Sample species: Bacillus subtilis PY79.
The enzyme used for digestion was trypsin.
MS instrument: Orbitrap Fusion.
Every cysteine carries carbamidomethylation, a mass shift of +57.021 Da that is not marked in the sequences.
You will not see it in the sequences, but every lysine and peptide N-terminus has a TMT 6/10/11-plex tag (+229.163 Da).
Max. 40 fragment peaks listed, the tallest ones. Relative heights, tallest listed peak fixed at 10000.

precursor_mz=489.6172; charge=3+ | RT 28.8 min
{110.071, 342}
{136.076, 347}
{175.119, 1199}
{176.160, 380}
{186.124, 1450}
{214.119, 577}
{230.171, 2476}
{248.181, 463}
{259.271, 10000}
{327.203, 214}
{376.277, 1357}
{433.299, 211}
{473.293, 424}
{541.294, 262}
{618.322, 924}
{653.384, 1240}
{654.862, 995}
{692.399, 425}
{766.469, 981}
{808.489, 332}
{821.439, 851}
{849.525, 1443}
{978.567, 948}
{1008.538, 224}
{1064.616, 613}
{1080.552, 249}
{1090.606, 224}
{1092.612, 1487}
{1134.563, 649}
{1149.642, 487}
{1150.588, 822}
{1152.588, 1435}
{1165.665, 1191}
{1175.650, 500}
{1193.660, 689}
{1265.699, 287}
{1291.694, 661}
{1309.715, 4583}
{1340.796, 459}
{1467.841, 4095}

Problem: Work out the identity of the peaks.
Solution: [(175.12, "y1 +R"), (618.32, "y5"), (1090.61, "y7 +KD"), (849.53, "b3 +FKD"), (978.57, "b4 +E"), (1092.61, "b5 +N"), (1193.66, "b6 +T"), (1175.65, "b6-H2O"), (1064.62, "a5"), (1165.67, "a6"), (230.17, "tag ion")]

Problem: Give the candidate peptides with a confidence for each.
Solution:
* FKDENTVR - near certain

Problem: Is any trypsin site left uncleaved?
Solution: Yes, 1: after K2.

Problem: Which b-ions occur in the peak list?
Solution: b3, b4, b5 and b6.